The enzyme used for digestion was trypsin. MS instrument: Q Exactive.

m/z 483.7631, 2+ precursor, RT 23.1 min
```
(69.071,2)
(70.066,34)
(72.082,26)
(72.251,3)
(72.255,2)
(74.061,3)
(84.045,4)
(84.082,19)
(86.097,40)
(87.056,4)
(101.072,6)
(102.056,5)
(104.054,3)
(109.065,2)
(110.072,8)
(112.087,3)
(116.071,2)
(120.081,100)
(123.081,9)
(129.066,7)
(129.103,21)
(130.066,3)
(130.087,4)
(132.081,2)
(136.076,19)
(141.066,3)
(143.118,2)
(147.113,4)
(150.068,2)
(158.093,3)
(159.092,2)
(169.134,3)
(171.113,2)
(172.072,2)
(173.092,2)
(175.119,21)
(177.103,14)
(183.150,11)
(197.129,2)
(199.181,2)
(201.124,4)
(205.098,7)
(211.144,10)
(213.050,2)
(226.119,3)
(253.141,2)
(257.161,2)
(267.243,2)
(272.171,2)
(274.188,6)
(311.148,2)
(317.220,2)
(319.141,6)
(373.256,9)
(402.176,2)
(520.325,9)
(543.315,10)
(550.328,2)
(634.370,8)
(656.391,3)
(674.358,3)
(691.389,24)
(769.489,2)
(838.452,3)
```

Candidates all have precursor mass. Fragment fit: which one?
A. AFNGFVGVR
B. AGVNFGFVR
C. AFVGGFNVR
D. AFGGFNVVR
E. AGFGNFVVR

Select E (AGFGNFVVR).

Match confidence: confident
Annotated peaks: 72.082 [imm(V)] | 87.056 [imm(N)] | 101.072 [a2] | 112.087 [imm(R-NH3)] | 120.081 [imm(F)] | 129.066 [b2] | 158.093 [y1-NH3] | 172.072 [int. GN] | 175.119 [y1] | 177.103 [int. GF-CO] | 205.098 [int. GF] | 257.161 [y2-NH3] | 274.188 [y2] | 319.141 [int. FGN] | 373.256 [y3] | 520.325 [y4] | 634.370 [y5] | 674.358 [y6-NH3] | 691.389 [y6] | 838.452 [y7]